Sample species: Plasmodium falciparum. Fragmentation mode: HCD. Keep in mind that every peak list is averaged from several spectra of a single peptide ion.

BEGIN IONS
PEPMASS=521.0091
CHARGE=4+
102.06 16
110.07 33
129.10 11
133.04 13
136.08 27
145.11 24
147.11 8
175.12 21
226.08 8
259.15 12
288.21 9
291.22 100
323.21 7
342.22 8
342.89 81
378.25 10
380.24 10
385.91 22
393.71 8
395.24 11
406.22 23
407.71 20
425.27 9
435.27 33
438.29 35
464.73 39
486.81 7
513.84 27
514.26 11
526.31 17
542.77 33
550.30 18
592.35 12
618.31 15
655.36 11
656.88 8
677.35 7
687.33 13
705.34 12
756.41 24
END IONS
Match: [iTRAQ4plex]-VSSC[Carbamidomethyl]VHNVGVGC[Carbamidomethyl]NEFK[iTRAQ4plex]
Posterior probability: 90%
Lower-ranked matches: n/a
Formula: C82[13C]6H141N25[15N]2O27S2 | Calculated monoisotopic mass: 2080.0074 Da | Share of listed intensity explained: 43% | Bond coverage: 7 of 15
Peak annotations:
m/z 291.22: y1
m/z 464.73: b7++
m/z 438.29: y2
m/z 110.07: imm(H)
m/z 542.77: b9++
m/z 145.11: intact tag
m/z 407.71: b6++
m/z 550.30: y3-NH3
m/z 102.06: imm(E)
m/z 133.04: imm(C(cam))
m/z 514.26: b8++
m/z 677.35: b5